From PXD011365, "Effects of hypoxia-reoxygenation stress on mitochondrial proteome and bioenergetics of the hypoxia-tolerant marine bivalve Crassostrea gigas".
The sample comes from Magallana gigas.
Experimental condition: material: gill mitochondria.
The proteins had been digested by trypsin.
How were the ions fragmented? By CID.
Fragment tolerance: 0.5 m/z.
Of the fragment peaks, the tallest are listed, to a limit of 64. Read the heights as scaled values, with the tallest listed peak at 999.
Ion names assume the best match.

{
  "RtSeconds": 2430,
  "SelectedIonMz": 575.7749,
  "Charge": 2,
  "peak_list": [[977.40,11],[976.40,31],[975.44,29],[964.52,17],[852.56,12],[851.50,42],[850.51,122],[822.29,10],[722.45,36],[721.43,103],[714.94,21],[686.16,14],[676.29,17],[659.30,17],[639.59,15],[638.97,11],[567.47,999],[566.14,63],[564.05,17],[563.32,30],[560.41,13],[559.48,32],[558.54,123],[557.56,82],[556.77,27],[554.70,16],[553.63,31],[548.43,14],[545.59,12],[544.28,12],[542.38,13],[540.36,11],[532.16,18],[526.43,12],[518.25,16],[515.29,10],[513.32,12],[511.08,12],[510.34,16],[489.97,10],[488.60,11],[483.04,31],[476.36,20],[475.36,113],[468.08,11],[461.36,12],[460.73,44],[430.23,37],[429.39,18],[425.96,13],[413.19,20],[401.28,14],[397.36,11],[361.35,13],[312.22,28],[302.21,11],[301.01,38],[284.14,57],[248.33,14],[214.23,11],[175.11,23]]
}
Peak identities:
175.11,y1
284.14,b2-NH3
301.01,b2
312.22,y2
413.19,b3-NH3
430.23,b3
475.36,y3
476.36,y3 isotope
483.04,y7++
721.43,y5
722.45,y5 isotope
850.51,y6
851.50,y6 isotope
976.40,b7
977.40,b7 isotope
Assignment: WNEFVYHR
Reliability: secure
PTMs: none
Formula: C55H71N15O13
Monoisotopic mass: 1149.5356 Da
Mass error: -0.3 ppm
Explained intensity: 27%
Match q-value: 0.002
Measured neutral mass: 1149.535 Da
Residues the ladder does not order: F4-V5